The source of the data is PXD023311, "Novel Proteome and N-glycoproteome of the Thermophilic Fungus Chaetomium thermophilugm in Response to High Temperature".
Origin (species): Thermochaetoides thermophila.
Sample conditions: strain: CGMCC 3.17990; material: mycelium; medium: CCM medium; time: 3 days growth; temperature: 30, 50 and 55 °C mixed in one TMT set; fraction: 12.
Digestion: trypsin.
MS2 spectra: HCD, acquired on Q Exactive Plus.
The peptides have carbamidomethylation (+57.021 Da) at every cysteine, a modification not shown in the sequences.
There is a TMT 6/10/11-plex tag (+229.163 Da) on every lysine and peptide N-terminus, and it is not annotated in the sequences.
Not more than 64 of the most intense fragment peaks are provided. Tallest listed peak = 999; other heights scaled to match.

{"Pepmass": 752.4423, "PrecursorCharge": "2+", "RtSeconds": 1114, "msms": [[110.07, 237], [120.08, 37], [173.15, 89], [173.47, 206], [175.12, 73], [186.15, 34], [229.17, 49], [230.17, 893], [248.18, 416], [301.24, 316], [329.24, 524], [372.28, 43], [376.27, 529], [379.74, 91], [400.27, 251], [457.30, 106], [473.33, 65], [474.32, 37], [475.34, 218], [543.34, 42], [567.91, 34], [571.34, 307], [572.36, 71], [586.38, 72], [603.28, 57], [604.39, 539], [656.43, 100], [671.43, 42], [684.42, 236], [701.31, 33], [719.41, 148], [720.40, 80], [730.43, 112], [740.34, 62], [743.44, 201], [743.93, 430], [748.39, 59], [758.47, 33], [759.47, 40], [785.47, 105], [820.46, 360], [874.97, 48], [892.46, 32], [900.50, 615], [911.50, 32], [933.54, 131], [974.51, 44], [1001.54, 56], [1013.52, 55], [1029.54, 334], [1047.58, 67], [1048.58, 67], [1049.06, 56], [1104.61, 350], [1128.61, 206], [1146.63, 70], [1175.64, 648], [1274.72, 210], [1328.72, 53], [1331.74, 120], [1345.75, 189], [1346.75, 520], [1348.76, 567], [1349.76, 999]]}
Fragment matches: {"y1": 376.27, "y2": 475.34, "y3": 604.39, "y4": 719.41, "y5": 820.46, "y6": 933.54, "y7": 1047.58, "y8": 1104.61, "y9": 1175.64, "b1": 329.24, "b2": 400.27, "b3": 457.30, "b4": 571.34, "b5": 684.42, "b6": 785.47, "b7": 900.50, "b8": 1029.54, "b9": 1128.61, "y3-18": 586.38, "a1": 301.24, "a2": 372.28, "a4": 543.34, "a5": 656.43, "a8": 1001.54, "precursor-18^2+": 743.44, "precursor-17^2+": 743.93, "tag ion": 230.17}
Shortlist:
1. VAGNITDEVK [almost certain, 99%]
Elemental formula: C60[13C]8H116N14[15N]2O21; Error: -0.6 ppm; Explained intensity: 61%; Organism: Chaetomium thermophilum; Measured neutral mass: 1502.870 Da; Order not fixed by the main ion series: none